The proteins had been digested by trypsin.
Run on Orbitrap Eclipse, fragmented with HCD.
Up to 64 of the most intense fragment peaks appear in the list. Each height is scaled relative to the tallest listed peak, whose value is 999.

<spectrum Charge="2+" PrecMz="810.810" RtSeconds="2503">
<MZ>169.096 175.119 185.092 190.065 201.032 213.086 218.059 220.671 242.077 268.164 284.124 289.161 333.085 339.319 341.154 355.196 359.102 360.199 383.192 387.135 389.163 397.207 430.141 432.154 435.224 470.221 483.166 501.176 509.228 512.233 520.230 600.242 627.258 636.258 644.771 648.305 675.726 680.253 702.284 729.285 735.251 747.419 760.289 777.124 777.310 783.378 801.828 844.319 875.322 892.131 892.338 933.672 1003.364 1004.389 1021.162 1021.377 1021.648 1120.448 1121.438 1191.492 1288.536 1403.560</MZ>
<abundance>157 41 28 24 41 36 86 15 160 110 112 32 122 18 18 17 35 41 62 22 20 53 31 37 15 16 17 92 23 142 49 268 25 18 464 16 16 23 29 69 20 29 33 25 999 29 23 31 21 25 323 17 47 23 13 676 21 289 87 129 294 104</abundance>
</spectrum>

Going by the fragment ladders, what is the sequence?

A neutral mass of 1619.605 Da follows from the precursor at m/z 810.810 with charge 2+.

Series: y; read from: C-terminus; start: water plus a proton (19.018):
y1 175.119: +156.101 = R
y2 289.161: +114.042 = N
y3 360.199: +71.038 = A
y4 520.230: +160.031 = C(+57.02)
y5 680.253: +160.023 = C(+57.02)
y6 777.310: +97.057 = P
y7 892.338: +115.028 = D
y8 1021.377: +129.039 = E
y9 1120.448: +99.071 = V
y10 1191.492: +71.044 = A
y11 1288.536: +97.044 = P
y12 1403.560: +115.024 = D
What remains between the final y ion and the whole peptide (MH+)? 217.05 = tentatively C(+57.02) + G, order unknown

We read the b series from the N-terminus, starting from a proton (1.007):
b2 218.059: +217.052 = tentatively C(+57.02) + G, order unknown
b3 333.085: +115.026 = D
b4 430.141: +97.056 = P
b5 501.176: +71.035 = A
b6 600.242: +99.066 = V
b7 729.285: +129.043 = E
b8 844.319: +115.034 = D

These singly charged ions give only part of the sequence: {217.052}DPAVEDPC(+57.02)C(+57.02)ANR.

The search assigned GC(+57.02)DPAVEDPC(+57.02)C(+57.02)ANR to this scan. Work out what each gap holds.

217.052 = GC(+57.02) (calculated 217.052)
The whole peptide comes to 1619.613 Da, against 1619.605 measured.

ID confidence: 0.99
Assigned peaks:
internal PA 169.096
y1 175.119
internal DP-CO 185.092
a2 190.065
internal DP 213.086
b2 218.059
internal PAV 268.164
internal DPA 284.124
y2 289.161
b3 333.085
y3 360.199
internal DPAV 383.192
internal PAVE 397.207
b4 430.141
b5-H2O 483.166
b5 501.176
internal PAVED 512.233
y4 520.230
b6 600.242
y11-NH3^2+ 636.258
y11^2+ 644.771
y5 680.253
y12^2+ 702.284
b7 729.285
y6-NH3 760.289
y6 777.310
b8 844.319
y7 892.338
y8-H2O 1003.364
y8 1021.377
y9 1120.448
y10 1191.492
y11 1288.536
y12 1403.560